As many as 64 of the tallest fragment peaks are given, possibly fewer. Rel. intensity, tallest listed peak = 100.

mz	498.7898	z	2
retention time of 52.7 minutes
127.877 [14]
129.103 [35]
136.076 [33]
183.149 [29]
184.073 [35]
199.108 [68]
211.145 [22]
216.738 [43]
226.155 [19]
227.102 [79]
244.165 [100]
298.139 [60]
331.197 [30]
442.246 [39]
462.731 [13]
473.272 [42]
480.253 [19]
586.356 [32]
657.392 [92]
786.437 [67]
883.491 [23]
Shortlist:
- LPEALAASPK (confidence 99%)
Modifications: none
Molecular formula: C45H77N11O14
Calculated monoisotopic mass: 995.5651 Da
Precursor error: -0.1 ppm
Intensity explained: 82%
Cleavages seen: 7 of 9
Source protein: Acetyl-CoA carboxylase (CUT6, A0A9P8NP38)
Taxon: Aspergillus fumigatus
Residues the ladder does not order: P9-K10
Identified fragments: 244.165: y2; 331.197: y3; 473.272: y5; 586.356: y6; 657.392: y7; 786.437: y8; 883.491: y9; 442.246: y9^2+; 211.145: b2; 129.103: y1-18; 226.155: y2-18; 183.149: a2; 199.108: int(PE-28); 227.102: int(PE); 298.139: int(PEA)

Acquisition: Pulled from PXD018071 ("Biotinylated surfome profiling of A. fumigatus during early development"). The origin of the sample is Aspergillus fumigatus CEA10. The sample: strain: CEA10; extract: SDS buffer extract. Peptides were produced with trypsin as the protease. Instrument = Q Exactive HF.